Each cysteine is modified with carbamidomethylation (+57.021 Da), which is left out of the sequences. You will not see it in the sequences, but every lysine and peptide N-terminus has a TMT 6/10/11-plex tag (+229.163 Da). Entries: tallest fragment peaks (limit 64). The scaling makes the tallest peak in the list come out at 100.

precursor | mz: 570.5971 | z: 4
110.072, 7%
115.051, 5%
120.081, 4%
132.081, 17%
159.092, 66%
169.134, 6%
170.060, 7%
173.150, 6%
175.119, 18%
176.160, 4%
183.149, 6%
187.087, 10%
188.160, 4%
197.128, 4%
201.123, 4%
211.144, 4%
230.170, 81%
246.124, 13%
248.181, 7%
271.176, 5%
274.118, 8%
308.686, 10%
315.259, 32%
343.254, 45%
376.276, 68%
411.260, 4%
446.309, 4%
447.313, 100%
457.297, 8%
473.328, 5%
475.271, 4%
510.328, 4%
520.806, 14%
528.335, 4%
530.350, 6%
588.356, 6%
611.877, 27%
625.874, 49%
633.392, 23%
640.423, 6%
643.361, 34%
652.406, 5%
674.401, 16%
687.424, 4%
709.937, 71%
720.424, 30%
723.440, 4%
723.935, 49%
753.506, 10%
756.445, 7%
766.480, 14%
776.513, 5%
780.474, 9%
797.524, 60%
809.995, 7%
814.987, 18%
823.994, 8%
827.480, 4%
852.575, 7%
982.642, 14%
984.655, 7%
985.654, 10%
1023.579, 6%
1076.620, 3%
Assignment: INADIAGRPLPVISWAK - firm, 99%
Calculated monoisotopic mass: 2278.3567 Da | Precursor error: +1.1 ppm | Explained intensity: 68% | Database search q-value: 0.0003 | Protein's organism: Mus musculus | Observed mass: 2278.359 Da | Stretches of unproven order: G7-R8, P9-L10
Peak identities: imm W = 159.092 | int. PV-CO = 169.134 | int. PL-CO = 183.149 | int. PV = 197.128 | int. IS = 201.123 | int. PL = 211.144 | cleaved tag = 230.170 | int. SW-CO = 246.124 | int. SW = 274.118 | y3-NH3++ = 308.686 | a1 = 315.259 | b1 = 343.254 | y1 = 376.276 | y2 = 447.313 | b2 = 457.297 | b3-H2O = 510.328 | b8++ = 520.806 | b3 = 528.335 | y9-NH3++ = 611.877 | b10++ = 625.874 | y3 = 633.392 | b4 = 643.361 | b11++ = 674.401 | y4 = 720.424 | b12++ = 723.935 | b5 = 756.445 | b13++ = 780.474 | b14-H2O++ = 814.987 | b14++ = 823.994 | b6 = 827.480 | b8-NH3 = 1023.579

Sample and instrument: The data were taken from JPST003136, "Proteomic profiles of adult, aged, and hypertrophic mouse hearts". Organism: Mus musculus. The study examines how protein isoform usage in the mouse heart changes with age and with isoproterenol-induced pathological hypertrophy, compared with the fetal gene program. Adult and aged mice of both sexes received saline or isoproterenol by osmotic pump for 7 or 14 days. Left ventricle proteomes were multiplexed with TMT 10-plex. Conditions of this sample: strain: C57BL/6J; material: heart left ventricle. Enzymatic digestion was performed using trypsin. Data were collected with HCD fragmentation on Q Exactive.